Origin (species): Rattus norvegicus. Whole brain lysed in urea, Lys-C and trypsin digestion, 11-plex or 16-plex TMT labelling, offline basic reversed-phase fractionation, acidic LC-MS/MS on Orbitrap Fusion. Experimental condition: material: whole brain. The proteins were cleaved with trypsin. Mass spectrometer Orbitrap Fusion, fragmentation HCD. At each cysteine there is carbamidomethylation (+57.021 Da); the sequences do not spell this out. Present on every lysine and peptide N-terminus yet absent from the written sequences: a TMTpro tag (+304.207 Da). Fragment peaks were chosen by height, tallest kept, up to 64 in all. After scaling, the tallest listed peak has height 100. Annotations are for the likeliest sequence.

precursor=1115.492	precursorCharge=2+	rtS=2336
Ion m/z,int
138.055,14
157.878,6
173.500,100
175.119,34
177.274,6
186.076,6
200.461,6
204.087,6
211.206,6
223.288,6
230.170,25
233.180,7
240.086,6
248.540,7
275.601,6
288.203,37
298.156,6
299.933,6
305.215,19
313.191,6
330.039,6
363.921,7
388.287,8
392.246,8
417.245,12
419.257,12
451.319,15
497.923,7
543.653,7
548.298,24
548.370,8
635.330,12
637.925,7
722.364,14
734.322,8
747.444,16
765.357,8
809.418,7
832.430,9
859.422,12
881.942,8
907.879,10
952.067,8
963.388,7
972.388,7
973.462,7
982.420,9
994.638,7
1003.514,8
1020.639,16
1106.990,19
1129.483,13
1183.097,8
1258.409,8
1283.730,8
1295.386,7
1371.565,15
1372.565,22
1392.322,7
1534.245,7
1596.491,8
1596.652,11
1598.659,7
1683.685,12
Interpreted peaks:
y1 175.12
y2 288.20
y3 417.25
y12 1371.57
b1 419.26
b2 548.30
b3 635.33
b4 722.36
b5 859.42
b7 973.46
p-17(2+) 1106.99
intact tag 305.22
y12+i 1372.57
Rank 1: NESSHGGEFGCSMEELR
Assignment confidence: confident, 99%
Elemental formula: C84[13C]7H141N25[15N]2O34S2; Calculated mass: 2228.9751 Da; Backbone bonds with an ion: 9 of 16; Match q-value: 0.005; Protein match: Plasma membrane calcium-transporting ATPase 2 (Atp2b2, P11506); Residues: 16-32; Protein's organism: Rattus norvegicus